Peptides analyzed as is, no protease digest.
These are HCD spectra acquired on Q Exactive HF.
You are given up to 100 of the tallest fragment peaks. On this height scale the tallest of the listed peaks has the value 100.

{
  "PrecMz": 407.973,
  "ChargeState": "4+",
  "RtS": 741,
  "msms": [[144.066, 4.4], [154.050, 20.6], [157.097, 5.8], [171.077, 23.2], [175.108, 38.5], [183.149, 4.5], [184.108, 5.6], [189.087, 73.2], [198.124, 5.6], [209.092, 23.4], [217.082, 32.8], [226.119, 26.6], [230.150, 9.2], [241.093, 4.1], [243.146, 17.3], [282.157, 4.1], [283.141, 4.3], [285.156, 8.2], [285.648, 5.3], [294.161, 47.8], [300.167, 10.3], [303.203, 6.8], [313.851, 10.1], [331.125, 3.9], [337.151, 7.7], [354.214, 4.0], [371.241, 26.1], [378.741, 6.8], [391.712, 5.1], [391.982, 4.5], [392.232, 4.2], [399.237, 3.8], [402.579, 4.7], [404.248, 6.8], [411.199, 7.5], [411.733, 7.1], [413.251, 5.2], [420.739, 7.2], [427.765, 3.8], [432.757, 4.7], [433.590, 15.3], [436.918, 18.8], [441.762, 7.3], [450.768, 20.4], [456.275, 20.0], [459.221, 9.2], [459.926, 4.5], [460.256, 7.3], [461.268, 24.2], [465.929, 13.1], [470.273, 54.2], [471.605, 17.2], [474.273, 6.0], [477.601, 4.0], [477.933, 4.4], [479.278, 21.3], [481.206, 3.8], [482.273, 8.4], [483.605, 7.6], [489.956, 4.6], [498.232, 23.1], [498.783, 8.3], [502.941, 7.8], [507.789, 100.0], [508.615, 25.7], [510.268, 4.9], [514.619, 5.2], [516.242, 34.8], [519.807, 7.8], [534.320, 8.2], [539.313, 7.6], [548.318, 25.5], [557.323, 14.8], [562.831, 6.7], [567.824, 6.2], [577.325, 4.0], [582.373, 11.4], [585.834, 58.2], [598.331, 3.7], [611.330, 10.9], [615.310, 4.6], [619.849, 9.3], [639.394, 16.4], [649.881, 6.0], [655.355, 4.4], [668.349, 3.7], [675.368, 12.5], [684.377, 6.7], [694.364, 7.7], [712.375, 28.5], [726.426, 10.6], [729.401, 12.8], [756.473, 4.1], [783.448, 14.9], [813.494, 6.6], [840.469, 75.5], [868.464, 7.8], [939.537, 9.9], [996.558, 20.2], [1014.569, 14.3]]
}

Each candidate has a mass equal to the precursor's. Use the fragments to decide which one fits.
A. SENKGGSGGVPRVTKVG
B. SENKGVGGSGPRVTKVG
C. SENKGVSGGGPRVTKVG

Answer: B
Tally of matched b and y ions: 15 for A, 21 for B and 19 for C.

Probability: 99%
Identified fragments: 157.097 is y2-H2O; 175.108 is y2; 189.087 is a2; 217.082 is b2; 230.150 is int TK; 243.146 is int NK; 300.167 is int NKG; 303.203 is y3; 331.125 is b3; 378.741 is y7(2+); 399.237 is int NKGV; 404.248 is y4; 433.590 is y14(3+); 441.762 is y9-H2O(2+); 450.768 is y9(2+); 459.221 is b4; 470.273 is y10-H2O(2+); 471.605 is y15(3+); 479.278 is y10(2+); 498.232 is b5-H2O; 498.783 is y11-H2O(2+); 507.789 is y11(2+); 514.619 is y16(3+); 516.242 is b5; 548.318 is y12-H2O(2+); 557.323 is y12(2+); 577.325 is y13-NH3(2+); 582.373 is int PRVTK; 585.834 is y13(2+); 615.310 is b6; 649.881 is y14(2+); 756.473 is y7; 813.494 is y8; 939.537 is y10-H2O; 996.558 is y11-H2O; 1014.569 is y11